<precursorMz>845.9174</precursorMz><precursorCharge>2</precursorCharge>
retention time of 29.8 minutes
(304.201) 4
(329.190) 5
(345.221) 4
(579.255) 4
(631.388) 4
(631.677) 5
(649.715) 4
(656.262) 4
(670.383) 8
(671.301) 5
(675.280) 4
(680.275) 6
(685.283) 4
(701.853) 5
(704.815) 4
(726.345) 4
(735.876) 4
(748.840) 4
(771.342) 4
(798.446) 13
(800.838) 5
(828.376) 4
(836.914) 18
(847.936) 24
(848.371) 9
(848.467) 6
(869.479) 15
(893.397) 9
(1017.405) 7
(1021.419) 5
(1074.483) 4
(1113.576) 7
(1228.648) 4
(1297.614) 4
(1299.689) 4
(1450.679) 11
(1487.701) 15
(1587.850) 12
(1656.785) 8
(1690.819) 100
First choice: GFSSSIDQAQDPIGLR, fairly high, 90%
Calculated mass: 1689.8322 Da | From protein: Alpha-aminoadipate reductase (PDIGIT_LOCUS1654, A0A9W4U6L3) | Location: 830-845 | Stretches of unproven order: G1-Q8, D11-I13, G14-R16
Fragment ions: [(345.221, "y3"), (670.383, "y6"), (798.446, "y7"), (836.914, "p-H2O 2+"), (869.479, "y8"), (893.397, "b9"), (1690.819, "p")]

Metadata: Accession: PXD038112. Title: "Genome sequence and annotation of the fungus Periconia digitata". Species: Periconia digitata. The sample: strain: Y3 (CNCM I-4278); material: mycelium. The peptides come from proteins digested with trypsin. Instrument of acquisition: timsTOF Pro.